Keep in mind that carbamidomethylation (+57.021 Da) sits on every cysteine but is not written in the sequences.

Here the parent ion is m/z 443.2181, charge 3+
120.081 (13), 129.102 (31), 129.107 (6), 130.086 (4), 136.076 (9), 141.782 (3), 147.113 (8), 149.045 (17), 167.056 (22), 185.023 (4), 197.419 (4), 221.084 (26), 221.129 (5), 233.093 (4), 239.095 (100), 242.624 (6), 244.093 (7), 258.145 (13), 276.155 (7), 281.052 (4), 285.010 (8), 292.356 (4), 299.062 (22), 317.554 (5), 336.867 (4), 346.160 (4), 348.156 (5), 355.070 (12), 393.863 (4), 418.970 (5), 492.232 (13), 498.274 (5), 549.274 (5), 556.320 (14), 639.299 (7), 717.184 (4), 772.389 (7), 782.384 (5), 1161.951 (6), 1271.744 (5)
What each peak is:
120.081,immonium F
129.102,b2^2
130.086,y1-NH3
147.113,y1
242.624,b4-NH3^2
258.145,y2-H2O
276.155,y2
492.232,y4
639.299,y5
Suggested sequence: KKEN[Deamidated]STFTDEK [firm]
Modifications: deamidation on N4; Chemical formula: C56H90N14O23; Calculated mass: 1326.6303 Da; Error: +1.6 ppm; Share of listed intensity explained: 23%

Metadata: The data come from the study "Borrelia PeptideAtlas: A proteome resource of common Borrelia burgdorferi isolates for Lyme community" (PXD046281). The specimen is from Borreliella burgdorferi. Experimental condition: run type: fraction series; strain: B31-5A4; extract: total proteome, high pH reversed-phase fractionation; fraction: fraction 2.